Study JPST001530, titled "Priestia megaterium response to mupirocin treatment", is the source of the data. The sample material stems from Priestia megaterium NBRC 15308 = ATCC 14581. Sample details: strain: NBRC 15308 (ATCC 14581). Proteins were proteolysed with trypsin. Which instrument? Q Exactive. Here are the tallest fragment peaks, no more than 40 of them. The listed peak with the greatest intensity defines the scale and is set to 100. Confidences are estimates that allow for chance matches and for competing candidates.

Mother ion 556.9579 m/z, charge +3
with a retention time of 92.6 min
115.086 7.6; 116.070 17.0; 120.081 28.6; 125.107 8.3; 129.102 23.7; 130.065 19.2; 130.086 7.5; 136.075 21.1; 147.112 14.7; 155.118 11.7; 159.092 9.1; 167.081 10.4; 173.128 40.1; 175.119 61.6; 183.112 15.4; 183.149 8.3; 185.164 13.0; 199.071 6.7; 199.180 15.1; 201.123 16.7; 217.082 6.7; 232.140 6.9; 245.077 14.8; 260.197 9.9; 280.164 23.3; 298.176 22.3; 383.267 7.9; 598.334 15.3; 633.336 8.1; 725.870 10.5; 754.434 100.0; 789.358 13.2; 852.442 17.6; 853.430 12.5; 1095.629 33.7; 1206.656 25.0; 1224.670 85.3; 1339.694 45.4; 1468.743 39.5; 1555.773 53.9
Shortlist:
- LSEDELLDRYFLR (confidence 99%)
Error: -0.0 ppm
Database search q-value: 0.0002
Protein's organism: Priestia megaterium
Observed mass: 1667.852 Da
Residues whose order the peaks leave open: L6-D8, Y10-L12
Assignments:
115.086 7.6 <n/a>; 116.070 17.0 <n/a>; 120.081 28.6 <immonium F>; 125.107 8.3 <n/a>; 129.102 23.7 <n/a>; 130.065 19.2 <n/a>; 130.086 7.5 <n/a>; 136.075 21.1 <immonium Y>; 147.112 14.7 <n/a>; 155.118 11.7 <n/a>; 159.092 9.1 <n/a>; 167.081 10.4 <n/a>; 173.128 40.1 <a2>; 175.119 61.6 <y1>; 183.112 15.4 <b2-H2O>; 183.149 8.3 <n/a>; 185.164 13.0 <n/a>; 199.071 6.7 <internal SE-H2O>; 199.180 15.1 <n/a>; 201.123 16.7 <b2>; 217.082 6.7 <internal SE>; 232.140 6.9 <n/a>; 245.077 14.8 <internal ED>; 260.197 9.9 <n/a>; 280.164 23.3 <n/a>; 298.176 22.3 <n/a>; 383.267 7.9 <n/a>; 598.334 15.3 <y4>; 633.336 8.1 <n/a>; 725.870 10.5 <y11-H2O(2+)>; 754.434 100.0 <y5>; 789.358 13.2 <n/a>; 852.442 17.6 <y6-NH3>; 853.430 12.5 <n/a>; 1095.629 33.7 <y8>; 1206.656 25.0 <y9-H2O>; 1224.670 85.3 <y9>; 1339.694 45.4 <y10>; 1468.743 39.5 <y11>; 1555.773 53.9 <y12>